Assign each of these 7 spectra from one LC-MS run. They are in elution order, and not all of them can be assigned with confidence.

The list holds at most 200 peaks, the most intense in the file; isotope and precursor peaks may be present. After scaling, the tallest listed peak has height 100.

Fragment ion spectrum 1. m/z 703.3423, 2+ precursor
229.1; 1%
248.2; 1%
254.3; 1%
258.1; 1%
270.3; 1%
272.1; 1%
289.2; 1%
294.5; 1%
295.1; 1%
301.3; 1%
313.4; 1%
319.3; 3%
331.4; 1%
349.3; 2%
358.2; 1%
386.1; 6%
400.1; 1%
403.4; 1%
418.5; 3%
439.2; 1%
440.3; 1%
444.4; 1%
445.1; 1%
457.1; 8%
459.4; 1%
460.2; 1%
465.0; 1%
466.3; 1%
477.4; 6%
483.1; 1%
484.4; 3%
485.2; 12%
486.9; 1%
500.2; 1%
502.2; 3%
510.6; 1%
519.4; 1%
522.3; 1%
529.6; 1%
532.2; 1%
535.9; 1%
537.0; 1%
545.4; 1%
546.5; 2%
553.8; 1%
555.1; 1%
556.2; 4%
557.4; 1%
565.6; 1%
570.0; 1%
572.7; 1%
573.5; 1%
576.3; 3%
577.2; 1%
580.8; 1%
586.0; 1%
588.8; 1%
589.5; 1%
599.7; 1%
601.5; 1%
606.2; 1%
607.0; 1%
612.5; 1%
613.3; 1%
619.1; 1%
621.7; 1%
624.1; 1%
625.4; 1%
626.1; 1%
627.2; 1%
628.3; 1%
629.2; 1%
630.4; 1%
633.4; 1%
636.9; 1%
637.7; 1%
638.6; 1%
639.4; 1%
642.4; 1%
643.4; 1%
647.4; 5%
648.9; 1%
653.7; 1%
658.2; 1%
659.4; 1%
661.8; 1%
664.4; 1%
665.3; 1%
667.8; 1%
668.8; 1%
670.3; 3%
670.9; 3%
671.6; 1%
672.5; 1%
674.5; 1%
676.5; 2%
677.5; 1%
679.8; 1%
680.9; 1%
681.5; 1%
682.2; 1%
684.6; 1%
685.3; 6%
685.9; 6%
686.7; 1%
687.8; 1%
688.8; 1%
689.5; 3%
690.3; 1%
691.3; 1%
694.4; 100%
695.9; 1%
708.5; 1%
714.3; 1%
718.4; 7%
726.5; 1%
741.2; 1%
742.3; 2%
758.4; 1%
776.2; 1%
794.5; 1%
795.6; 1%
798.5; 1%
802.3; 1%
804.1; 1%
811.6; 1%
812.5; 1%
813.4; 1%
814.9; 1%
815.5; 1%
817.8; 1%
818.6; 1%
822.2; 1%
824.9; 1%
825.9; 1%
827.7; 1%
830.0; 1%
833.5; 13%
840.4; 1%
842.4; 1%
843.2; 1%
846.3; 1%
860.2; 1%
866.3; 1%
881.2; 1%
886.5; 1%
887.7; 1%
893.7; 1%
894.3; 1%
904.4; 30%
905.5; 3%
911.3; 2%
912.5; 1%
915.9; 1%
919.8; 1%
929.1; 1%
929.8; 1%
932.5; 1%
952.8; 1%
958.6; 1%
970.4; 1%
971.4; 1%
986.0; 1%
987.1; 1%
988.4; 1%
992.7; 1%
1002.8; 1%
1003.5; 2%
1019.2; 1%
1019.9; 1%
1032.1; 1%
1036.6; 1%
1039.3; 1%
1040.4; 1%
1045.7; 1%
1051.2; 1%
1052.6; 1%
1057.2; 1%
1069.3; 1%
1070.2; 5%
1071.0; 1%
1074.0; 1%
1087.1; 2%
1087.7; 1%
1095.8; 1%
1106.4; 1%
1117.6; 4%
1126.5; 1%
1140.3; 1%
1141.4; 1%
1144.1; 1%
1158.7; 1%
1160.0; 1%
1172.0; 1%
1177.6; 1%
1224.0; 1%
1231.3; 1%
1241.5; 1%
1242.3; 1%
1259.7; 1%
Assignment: EVASNSELVQSSR - 0.65
Precursor neutral mass: 1404.670 Da
What each peak is:
694.4	precursor-18^2
477.4	y4
484.4	b5-17
576.3	y5
349.3	y3
577.2	y5+i

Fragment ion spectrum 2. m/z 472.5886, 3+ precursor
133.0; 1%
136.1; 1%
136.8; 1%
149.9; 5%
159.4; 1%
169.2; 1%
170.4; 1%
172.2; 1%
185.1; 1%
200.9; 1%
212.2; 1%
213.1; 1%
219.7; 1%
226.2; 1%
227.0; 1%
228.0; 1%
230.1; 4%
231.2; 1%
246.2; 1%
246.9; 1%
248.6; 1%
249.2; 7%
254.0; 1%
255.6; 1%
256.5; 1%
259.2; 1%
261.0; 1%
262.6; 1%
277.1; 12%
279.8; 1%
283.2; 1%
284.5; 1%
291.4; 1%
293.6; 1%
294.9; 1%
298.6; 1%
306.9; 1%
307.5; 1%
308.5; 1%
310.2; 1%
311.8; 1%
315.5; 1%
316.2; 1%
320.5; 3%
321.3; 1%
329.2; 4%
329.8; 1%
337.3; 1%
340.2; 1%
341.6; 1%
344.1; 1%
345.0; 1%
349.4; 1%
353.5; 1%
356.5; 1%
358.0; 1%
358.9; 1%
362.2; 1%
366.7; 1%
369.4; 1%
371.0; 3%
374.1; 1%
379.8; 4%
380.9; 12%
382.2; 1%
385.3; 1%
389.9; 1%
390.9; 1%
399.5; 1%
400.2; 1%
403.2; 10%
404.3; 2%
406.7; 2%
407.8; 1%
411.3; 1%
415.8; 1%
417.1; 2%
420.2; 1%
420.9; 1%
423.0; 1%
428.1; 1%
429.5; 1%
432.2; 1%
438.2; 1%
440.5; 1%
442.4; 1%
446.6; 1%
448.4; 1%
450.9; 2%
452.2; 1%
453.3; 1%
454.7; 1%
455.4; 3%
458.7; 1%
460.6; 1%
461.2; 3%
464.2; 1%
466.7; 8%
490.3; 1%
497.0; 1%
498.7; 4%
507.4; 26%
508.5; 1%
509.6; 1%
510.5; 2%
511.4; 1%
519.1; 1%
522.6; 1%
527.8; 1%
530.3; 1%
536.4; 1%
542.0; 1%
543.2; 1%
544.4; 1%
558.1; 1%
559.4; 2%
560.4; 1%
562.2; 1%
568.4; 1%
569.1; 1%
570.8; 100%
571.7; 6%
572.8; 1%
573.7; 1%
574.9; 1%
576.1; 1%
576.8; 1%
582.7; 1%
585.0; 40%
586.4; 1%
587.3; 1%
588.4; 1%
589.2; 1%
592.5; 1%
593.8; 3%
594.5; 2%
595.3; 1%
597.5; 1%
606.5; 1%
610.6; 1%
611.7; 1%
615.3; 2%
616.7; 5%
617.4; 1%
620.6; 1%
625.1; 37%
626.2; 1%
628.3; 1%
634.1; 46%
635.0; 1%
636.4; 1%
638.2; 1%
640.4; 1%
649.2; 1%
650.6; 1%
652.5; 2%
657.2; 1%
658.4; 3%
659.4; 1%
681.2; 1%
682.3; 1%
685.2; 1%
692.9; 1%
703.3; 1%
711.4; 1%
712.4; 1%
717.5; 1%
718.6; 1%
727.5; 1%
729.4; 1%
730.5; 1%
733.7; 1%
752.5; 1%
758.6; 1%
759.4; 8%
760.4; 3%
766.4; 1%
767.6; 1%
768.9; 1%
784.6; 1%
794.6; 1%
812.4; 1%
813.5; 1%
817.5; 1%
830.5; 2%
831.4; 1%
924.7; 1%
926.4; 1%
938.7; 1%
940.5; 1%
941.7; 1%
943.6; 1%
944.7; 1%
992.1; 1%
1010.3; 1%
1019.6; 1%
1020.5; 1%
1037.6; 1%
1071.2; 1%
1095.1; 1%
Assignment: no peptide assigned
Precursor neutral mass: 1414.744 Da

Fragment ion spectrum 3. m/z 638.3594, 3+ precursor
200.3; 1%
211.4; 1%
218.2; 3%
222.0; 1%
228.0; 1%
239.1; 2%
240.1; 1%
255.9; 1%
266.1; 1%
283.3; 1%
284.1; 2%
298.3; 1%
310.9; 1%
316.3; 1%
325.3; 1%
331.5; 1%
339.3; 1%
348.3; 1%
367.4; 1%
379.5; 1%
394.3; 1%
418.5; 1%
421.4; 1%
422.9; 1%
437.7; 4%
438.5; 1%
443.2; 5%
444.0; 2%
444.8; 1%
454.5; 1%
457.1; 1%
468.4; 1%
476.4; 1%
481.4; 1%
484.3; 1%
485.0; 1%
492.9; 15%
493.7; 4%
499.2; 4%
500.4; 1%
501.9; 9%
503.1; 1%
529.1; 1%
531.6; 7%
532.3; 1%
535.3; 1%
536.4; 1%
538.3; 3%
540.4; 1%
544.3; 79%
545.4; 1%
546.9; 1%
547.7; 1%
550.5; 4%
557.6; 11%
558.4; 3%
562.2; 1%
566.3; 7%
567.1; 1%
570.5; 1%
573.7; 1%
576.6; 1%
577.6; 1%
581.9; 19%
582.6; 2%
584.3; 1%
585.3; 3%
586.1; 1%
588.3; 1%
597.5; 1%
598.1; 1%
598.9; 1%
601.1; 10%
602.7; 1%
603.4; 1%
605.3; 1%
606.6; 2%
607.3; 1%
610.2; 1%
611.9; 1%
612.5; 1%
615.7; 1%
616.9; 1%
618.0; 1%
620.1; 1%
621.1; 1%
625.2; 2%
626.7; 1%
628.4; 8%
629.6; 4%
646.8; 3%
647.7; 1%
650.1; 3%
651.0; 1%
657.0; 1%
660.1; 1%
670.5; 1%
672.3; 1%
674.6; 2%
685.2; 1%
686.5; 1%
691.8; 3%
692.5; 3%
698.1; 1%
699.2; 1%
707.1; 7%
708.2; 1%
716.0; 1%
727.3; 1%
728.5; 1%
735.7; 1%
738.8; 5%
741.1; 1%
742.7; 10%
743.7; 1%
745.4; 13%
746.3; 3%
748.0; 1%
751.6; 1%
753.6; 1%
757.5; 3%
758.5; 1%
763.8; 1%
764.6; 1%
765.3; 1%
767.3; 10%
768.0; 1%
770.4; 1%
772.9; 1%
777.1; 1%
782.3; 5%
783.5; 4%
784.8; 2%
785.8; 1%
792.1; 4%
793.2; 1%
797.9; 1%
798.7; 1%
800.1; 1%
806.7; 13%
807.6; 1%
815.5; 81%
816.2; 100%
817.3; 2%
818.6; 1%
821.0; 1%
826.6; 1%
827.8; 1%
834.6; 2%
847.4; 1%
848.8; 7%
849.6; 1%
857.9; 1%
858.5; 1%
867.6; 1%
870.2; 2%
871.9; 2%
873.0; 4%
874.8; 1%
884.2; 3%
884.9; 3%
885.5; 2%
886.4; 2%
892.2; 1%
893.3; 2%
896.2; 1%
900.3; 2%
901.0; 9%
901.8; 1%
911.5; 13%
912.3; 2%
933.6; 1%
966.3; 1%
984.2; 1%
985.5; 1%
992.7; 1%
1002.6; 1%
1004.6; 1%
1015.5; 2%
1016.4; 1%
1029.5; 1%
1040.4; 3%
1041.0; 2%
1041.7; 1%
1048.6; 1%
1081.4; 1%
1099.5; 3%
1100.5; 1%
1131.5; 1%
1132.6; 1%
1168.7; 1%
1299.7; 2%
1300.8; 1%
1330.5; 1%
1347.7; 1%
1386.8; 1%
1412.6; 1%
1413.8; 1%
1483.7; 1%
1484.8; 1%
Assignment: unidentified
Precursor neutral mass: 1912.056 Da

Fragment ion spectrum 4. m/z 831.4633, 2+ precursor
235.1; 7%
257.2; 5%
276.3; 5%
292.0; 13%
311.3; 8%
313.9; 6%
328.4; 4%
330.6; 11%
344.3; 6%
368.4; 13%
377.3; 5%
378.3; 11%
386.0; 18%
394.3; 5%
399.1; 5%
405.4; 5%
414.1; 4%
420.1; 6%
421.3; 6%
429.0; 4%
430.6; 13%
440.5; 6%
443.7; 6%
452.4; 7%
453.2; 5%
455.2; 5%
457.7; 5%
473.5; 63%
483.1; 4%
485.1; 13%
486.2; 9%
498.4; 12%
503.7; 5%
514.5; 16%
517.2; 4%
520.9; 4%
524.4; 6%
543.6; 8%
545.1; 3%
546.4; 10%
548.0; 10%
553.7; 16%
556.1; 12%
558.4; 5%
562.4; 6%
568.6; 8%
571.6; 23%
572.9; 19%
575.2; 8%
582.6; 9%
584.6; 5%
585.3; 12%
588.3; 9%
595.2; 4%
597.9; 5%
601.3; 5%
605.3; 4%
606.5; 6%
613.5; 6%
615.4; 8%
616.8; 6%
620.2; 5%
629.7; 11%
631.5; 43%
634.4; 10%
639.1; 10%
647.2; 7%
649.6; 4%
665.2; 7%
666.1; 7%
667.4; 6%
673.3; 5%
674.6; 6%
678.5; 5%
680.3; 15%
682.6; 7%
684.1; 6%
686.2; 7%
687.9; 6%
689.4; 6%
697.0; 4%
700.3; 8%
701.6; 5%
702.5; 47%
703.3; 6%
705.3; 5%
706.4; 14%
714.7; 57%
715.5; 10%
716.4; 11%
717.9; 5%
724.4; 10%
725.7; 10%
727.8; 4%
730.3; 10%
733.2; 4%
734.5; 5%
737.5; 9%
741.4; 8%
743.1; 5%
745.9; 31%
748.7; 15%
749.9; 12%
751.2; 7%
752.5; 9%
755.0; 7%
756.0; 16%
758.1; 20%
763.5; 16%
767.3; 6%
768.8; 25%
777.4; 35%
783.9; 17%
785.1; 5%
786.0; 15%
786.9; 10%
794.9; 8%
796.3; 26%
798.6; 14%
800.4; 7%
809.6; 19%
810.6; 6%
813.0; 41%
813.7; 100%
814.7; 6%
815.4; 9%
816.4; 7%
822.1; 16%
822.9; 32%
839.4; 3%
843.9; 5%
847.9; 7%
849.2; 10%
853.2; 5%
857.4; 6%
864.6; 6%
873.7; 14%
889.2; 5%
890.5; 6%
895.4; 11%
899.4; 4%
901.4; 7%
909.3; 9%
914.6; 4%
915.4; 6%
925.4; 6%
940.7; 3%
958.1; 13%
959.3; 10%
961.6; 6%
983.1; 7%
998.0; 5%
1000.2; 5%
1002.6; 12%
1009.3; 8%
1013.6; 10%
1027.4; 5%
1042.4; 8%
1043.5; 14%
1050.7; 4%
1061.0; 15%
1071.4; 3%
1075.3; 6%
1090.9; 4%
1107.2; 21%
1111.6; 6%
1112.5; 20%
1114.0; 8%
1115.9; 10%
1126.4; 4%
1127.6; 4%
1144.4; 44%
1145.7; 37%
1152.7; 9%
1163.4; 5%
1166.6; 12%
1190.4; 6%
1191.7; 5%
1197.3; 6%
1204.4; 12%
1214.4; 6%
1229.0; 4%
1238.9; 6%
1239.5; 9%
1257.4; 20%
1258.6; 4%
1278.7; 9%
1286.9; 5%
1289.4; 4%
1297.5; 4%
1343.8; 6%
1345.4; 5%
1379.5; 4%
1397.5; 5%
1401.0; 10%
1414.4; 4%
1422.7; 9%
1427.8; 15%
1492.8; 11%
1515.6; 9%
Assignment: AYGLIDDVITKPQTK - 0.85
Modifications: none
Calculated monoisotopic mass: 1660.9036 Da
Precursor error: +5.1 ppm
Cleavages seen: 8 of 14
Precursor neutral mass: 1660.912 Da
What each peak is:
473.5	y4
714.7	y13^2
702.5	y6
1144.4	y10
822.9	precursor-18^2
572.9	y10^2
1427.8	y13
1043.5	b10-18
292.0	b3
730.3	b7-18
815.4	y7
235.1	b2
601.3	y5
455.2	y4-18
605.3	a6
914.6	y8

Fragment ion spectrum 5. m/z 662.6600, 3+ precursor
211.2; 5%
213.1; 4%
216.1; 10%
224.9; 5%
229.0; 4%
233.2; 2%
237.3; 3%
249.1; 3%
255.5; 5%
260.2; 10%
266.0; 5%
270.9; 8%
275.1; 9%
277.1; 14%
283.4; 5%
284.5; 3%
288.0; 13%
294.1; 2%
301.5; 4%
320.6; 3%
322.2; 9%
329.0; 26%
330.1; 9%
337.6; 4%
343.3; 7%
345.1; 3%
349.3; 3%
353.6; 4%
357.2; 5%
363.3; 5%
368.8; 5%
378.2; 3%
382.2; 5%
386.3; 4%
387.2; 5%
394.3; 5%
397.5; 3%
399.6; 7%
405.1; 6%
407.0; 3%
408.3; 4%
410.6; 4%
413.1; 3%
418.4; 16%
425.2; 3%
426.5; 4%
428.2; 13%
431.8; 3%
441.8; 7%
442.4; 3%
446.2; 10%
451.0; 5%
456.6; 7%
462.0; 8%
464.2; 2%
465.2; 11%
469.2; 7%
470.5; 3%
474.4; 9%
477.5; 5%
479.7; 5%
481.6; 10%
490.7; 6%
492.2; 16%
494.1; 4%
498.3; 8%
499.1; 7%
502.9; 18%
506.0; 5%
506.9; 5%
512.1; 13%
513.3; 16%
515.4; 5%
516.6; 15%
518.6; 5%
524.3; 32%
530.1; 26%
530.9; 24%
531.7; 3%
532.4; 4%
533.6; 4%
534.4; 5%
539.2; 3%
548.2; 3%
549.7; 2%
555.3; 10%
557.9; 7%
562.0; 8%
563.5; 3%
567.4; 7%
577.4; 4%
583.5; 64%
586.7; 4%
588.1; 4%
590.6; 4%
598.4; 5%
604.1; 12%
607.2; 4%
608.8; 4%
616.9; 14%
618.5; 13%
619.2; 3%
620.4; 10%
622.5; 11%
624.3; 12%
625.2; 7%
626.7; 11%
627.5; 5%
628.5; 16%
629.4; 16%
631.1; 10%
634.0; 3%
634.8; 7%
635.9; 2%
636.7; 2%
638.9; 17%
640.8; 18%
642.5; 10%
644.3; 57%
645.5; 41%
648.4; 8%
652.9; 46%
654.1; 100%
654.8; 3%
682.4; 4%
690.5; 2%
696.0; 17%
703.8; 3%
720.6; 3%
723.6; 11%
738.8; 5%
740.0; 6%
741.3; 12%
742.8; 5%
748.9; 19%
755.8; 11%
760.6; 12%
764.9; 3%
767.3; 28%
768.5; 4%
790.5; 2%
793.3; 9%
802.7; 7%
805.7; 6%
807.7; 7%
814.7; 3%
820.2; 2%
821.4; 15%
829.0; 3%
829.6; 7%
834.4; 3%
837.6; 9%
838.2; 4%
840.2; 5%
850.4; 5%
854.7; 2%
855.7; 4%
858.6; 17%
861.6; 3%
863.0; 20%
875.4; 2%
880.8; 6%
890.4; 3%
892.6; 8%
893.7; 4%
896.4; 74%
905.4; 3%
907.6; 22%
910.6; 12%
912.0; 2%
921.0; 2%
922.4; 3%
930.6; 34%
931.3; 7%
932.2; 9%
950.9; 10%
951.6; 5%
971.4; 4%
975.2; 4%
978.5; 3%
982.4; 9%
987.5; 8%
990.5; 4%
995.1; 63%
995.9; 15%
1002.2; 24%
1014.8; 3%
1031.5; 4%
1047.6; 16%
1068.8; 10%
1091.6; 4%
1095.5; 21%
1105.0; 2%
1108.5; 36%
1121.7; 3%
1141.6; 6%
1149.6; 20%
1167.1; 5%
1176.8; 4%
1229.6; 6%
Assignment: unassigned
Precursor neutral mass: 1984.958 Da

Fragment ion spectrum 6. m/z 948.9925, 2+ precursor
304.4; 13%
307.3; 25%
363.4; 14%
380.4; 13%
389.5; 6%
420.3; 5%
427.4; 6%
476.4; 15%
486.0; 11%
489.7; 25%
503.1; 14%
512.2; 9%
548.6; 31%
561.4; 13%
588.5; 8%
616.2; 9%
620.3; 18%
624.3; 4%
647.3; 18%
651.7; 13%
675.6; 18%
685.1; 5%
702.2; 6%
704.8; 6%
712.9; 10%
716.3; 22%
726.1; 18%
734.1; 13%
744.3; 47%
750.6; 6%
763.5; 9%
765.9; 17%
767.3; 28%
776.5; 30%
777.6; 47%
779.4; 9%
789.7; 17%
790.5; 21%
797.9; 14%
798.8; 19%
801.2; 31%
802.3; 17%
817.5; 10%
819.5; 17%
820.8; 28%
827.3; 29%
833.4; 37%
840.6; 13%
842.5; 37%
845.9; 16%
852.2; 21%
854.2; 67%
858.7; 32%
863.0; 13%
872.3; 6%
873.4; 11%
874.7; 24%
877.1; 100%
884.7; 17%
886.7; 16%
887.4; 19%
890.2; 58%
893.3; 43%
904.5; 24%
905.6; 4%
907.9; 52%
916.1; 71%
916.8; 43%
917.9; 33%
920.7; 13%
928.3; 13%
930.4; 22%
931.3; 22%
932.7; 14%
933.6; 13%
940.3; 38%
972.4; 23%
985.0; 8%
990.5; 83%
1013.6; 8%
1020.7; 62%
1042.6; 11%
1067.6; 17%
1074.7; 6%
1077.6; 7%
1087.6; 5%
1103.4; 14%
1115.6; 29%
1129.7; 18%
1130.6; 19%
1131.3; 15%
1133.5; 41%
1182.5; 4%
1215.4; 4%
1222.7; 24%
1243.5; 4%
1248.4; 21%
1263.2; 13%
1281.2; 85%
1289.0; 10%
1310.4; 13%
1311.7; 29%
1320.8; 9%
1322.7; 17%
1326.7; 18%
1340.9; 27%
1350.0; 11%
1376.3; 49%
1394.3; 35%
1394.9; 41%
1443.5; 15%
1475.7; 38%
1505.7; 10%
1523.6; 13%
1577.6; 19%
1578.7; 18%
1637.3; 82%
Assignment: TAEM[Oxidation]VDTIISGFIENKI - 0.98
Modifications: oxidation on M4
Calculated monoisotopic mass: 1895.9550 Da
Precursor error: +8.1 ppm
Cleavages seen: 10 of 16
Precursor neutral mass: 1895.970 Da
What each peak is:
877.1	b8
990.5	b9
1020.7	y9
1133.5	y10
940.3	precursor-18^2
1115.6	y10-18
972.4	b9-18
675.6	y12^2
503.1	y4
863.0	y15^2
1523.6	b14
1505.7	b14-18
616.2	y5
763.5	y6
1077.6	b10

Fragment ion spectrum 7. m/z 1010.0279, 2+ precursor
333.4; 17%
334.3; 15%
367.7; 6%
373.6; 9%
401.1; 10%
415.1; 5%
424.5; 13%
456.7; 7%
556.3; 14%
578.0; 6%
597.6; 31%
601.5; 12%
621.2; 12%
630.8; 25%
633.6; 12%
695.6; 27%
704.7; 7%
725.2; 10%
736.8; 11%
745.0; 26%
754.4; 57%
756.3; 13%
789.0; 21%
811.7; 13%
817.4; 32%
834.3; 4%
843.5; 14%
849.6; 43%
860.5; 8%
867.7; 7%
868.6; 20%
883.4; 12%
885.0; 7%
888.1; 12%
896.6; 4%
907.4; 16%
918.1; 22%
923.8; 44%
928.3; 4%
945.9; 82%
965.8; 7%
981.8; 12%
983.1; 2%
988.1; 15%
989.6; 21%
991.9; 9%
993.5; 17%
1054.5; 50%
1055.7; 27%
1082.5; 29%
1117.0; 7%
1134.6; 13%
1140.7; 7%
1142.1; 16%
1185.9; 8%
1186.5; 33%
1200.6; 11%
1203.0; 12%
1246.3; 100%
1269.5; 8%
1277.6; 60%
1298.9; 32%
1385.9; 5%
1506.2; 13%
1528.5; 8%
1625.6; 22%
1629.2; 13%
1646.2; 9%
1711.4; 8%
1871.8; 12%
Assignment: unassigned
Precursor neutral mass: 2018.041 Da

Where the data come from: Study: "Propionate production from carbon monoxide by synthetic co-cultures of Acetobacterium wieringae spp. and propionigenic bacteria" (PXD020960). The study's record names Acetobacterium wieringae and Anaerotignum neopropionicum DSM 3847. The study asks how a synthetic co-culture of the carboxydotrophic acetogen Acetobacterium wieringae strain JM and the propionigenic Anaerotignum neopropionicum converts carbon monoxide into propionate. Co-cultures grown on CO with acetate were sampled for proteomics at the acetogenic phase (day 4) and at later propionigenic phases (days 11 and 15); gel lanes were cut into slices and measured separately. Sample details: strain: Acetobacterium wieringae strain JM + Anaerotignum neopropionicum DSM 3847; material: cell pellet; treatment: carbon monoxide with 20 mM acetate; medium: basal medium with 1 mM formate, 0.1 g/L yeast extract, 20 mM acetate, CO/N2/CO2 (50:30:20) headspace; time: day 15; extract: SDS lysate, in-gel trypsin digest; fraction: gel slice 3. Protein digestion was performed with trypsin. Acquisition: CID on LTQ Orbitrap. Low-resolution MS/MS; allow 0.5 m/z on fragment masses.